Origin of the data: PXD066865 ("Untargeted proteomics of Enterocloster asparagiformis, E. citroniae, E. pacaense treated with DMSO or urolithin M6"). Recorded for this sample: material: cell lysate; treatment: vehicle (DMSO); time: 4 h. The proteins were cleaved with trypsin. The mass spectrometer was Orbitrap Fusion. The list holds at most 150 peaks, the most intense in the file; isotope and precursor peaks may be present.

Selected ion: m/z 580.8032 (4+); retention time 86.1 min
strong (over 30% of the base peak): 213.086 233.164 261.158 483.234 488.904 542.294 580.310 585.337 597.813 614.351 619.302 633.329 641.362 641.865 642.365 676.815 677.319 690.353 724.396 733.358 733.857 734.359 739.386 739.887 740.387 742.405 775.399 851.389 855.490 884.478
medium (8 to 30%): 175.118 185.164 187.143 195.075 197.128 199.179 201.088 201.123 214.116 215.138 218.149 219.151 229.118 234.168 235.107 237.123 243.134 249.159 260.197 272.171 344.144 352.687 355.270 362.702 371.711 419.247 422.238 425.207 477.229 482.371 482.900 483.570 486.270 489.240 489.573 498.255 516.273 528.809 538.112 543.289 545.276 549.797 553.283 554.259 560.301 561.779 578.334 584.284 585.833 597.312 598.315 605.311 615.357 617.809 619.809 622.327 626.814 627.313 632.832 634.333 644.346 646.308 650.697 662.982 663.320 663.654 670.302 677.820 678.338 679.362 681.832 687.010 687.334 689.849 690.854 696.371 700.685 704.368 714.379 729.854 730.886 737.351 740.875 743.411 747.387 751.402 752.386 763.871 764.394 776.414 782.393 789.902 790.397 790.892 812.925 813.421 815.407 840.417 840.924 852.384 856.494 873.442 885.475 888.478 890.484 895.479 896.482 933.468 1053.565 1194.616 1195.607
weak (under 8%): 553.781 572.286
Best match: KGEIGGVTIIDDYAHHPQEIK
Conf.: 0.99
Modified residues: none
Elemental formula: C103H162N28O33
Theoretical neutral mass: 2319.1859 Da
Error: -1.0 ppm
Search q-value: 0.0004
Protein's organism: [Clostridium] asparagiforme
Interpreted peaks: 260.20 y2, 614.35 y5, 751.40 y6, 888.48 y7, 561.78 y9^2, 619.30 y10^2, 676.82 y11^2, 733.36 y12^2, 789.90 y13^2, 840.42 y14^2, 542.29 b6, 641.36 b7, 742.41 b8, 371.71 b8^2, 855.49 b9, 553.28 y9-NH3^2, 724.40 b8-H2O, 362.70 b8-H2O^2, 419.25 b9-H2O^2, 344.14 int IDD, 553.78 y9-NH3^2+i, 615.36 y5+i, 619.81 y10^2+i, 677.32 y11^2+i, 677.82 y11^2+2i, 733.86 y12^2+i, 734.36 y12^2+2i, 743.41 b8+i, 790.40 y13^2+i, 790.89 y13^2+2i, 840.92 y14^2+i, 856.49 b9+i